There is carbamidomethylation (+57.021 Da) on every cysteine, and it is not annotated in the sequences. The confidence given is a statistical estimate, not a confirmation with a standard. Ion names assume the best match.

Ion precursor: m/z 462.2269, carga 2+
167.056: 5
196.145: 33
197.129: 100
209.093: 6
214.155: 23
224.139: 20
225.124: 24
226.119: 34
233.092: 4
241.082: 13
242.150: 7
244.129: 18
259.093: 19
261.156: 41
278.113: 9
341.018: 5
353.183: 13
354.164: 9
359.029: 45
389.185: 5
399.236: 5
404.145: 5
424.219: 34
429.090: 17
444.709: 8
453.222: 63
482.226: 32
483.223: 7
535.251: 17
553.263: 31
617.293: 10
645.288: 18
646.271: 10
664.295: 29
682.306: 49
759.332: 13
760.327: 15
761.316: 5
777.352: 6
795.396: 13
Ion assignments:
261.156	y2 +NK
424.219	y3 +Y
553.263	y4 +E
682.306	y5 +E
795.396	y6 +L
242.150	b2 +QL
244.129	y2-NH3
535.251	y4-H2O
664.295	y5-H2O
224.139	b2-H2O
225.124	b2-NH3
353.183	b3-H2O
354.164	b3-NH3
482.226	b4-H2O
645.288	b5-H2O
646.271	b5-NH3
759.332	b6-H2O
214.155	a2
453.222	prec-H2O 2+
241.082	EE-H2O internal
259.093	EE internal
278.113	YN internal
Suggested sequence: QLEEYNK [99%]
Calculated monoisotopic mass: 922.4396 Da
Cleavages seen: 5 of 6
Protein's organism: Aquifex aeolicus
Measured neutral mass: 922.439 Da

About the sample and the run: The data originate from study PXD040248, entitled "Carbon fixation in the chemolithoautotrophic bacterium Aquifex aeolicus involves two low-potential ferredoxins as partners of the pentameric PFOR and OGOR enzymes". Organism of origin: Aquifex aeolicus. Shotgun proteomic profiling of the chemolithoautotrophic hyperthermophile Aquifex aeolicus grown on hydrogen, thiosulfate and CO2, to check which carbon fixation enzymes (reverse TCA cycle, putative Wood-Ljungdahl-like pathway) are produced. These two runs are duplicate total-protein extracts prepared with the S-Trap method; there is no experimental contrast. Recorded for this sample: strain: VF5; material: cells; medium: SME mineral medium with thiosulfate under H2/CO2; time: late exponential phase; extract: total protein extract (5% SDS), S-Trap digestion. The peptides come from proteins digested with trypsin. Instrument: Q Exactive (fragmentation by HCD).